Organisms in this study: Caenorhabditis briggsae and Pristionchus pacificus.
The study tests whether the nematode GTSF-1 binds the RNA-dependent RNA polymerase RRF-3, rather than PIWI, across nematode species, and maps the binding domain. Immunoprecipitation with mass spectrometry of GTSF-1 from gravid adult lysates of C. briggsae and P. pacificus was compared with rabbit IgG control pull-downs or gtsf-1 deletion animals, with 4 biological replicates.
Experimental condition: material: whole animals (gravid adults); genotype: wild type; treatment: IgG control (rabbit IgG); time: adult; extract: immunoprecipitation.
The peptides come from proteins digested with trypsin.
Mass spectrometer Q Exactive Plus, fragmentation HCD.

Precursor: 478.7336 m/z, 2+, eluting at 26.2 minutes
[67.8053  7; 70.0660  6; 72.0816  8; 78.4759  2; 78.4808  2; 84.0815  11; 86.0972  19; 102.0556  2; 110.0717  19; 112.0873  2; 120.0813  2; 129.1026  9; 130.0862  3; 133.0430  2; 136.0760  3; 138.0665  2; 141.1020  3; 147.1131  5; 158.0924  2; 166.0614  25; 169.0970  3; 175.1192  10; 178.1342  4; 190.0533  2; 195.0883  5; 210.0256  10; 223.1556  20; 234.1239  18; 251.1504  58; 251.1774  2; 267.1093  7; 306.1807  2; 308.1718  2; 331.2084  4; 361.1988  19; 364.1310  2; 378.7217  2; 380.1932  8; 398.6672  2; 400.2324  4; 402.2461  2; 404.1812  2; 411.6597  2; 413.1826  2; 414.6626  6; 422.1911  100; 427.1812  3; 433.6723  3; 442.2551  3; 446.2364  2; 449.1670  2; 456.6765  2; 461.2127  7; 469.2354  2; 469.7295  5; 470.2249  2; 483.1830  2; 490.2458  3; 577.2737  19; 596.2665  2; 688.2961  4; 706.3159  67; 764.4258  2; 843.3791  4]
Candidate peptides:
#1 LHESEWR: 95%
Elemental formula: C42H61N13O13
Error: +1.5 ppm
Explained intensity: 66%
Marked peaks:
86.0972  L/I immonium
102.0556  E immonium
110.0717  H immonium
112.0873  R-NH3 immonium
158.0924  y1-NH3
175.1192  y1
223.1556  a2
251.1504  b2
267.1093  int HE
361.1988  y2
380.1932  b3
413.1826  y6-H2O²⁺
422.1911  y6²⁺
469.7295  parent-H2O²⁺
470.2249  parent-NH3²⁺
483.1830  int HESE
490.2458  y3
577.2737  y4
596.2665  b5
706.3159  y5
843.3791  y6